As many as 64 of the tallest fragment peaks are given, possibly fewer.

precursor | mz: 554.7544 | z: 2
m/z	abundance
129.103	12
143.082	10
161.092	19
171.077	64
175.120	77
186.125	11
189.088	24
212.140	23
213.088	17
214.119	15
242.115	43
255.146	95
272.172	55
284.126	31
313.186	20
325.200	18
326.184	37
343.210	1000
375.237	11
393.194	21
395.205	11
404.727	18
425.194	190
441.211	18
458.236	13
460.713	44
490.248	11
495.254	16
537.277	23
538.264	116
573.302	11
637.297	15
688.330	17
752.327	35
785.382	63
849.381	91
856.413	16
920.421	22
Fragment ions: {"y_1 +R": 175.12, "y_3 +SL": 375.24, "y_5 +M[+15.9949]D": 637.30, "y_6 +D": 752.33, "y_7 +P": 849.38, "y_7++": 425.19, "y_8 +A": 920.42, "y_8++": 460.71, "b_2 +TS": 189.09, "y_5-CH4SO": 573.30, "y_6-CH4SO": 688.33, "y_7-CH4SO": 785.38, "y_7-CH4SO++": 393.19, "b_2-H2O": 171.08, "b_3-H2O": 242.12, "a_2": 161.09, "internal-APD": 284.13}
Candidates, best first:
  TSAPDM[+15.9949]DSLR - 0.99
PTMs: oxidation on M6
Calculated monoisotopic mass: 1107.4866 Da
Source protein: Alanine--tRNA ligase (alaS, A0A1M6ID53)
Protein positions: 778-787
Neutral mass: 1107.494 Da

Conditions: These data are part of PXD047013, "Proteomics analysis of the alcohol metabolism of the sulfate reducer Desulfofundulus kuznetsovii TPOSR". The biological source of the sample is Desulfofundulus sp. TPOSR. Proteins were cut into peptides with trypsin. MS2 spectra: HCD, acquired on Orbitrap Exploris 480.